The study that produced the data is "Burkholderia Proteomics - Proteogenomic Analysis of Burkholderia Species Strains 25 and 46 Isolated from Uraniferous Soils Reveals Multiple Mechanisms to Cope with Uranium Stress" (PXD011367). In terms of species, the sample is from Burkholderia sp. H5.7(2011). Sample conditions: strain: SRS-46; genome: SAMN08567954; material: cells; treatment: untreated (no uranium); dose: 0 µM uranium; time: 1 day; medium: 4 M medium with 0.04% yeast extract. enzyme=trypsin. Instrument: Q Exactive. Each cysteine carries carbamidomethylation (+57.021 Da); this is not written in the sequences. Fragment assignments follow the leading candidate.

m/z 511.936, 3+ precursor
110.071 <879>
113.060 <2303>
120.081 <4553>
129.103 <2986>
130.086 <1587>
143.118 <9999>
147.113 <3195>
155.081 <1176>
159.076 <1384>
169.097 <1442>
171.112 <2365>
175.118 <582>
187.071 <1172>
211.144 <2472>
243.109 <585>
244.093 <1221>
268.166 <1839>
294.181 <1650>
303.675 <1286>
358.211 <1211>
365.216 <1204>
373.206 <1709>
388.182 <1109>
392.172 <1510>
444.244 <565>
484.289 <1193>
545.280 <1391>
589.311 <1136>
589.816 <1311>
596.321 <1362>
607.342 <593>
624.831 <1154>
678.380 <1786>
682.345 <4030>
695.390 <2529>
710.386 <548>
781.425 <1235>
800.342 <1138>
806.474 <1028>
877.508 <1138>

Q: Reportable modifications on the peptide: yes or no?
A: No, none to report.

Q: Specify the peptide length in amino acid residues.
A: 15 residues long.

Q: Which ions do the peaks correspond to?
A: y1 +K at 147.113; y2 +F at 294.181; y5 +AEL at 607.342; y6 +A at 678.380; y7 +K at 806.474; y8 +A at 877.508; y11^2 +GDQ at 589.311; y12^2 +A at 624.831; y13^2 +D at 682.345; b2 +AV at 171.112; y1-H2O at 129.103; y1-NH3 at 130.086; a2 at 143.118; DA-CO internal at 159.076; DA internal at 187.071; DQ internal at 244.093; immonium F at 120.081; y11^2+i at 589.816

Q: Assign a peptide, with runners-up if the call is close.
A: AVDAGDQAKAAELFK (almost certain, 99%)

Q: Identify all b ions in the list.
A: b2.